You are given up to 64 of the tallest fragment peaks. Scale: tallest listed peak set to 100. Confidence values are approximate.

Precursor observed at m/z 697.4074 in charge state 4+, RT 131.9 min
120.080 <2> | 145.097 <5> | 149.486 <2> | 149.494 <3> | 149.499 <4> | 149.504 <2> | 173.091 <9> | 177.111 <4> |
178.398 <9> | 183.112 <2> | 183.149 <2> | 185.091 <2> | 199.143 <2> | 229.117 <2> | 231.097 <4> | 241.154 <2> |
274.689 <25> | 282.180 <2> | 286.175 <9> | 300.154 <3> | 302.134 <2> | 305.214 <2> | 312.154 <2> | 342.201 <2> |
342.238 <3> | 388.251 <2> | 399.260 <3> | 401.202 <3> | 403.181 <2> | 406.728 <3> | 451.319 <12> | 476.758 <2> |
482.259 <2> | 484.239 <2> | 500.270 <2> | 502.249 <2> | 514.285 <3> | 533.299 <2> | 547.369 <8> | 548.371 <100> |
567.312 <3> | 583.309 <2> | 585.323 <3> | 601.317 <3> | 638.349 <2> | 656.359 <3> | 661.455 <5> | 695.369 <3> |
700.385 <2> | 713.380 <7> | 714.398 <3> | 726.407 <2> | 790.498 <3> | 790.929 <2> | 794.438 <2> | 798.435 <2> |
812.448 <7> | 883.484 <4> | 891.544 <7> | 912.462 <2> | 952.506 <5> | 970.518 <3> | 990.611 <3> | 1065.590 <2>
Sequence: TALLDAAGVASLLTTAEVVVTEIPK[TMTpro] (prob. 0.99)
Calculated monoisotopic mass: 2785.6013 Da
Mass error: -0.3 ppm
Cleavages seen: 16 of 24
Taxon: Homo sapiens
Precursor neutral mass: 2785.600 Da
Interpreted peaks: y2 (548.371), y2++ (274.689), y1 (451.319), b3 (286.175), b2 (173.091), b9 (812.448), y5 (891.544), b8 (713.380), b11-H2O (952.506), a2 (145.097), y3 (661.455), b10 (883.484), int TE (231.097), b7 (656.359), b8-H2O (695.369), int LDA (300.154), b6 (585.323), y6 (990.611), b11 (970.518), y4 (790.498), int TAEV (401.202), b5 (514.285), b6-H2O (567.312), b4 (399.260), int TTAE (403.181), b7-H2O (638.349), int TAE (302.134), b9-H2O (794.438), intact tag (305.214), int VV (199.143), int LLD (342.201), int LD (229.117), b12-H2O (1065.590)

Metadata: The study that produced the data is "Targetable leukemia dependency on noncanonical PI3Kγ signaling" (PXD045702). The material is from Homo sapiens. Sample conditions: extract: phosphopeptide enrichment (Fe-NTA). The sample was digested using trypsin. Peptides were fragmented with HCD and the spectra were recorded on Orbitrap Fusion Lumos.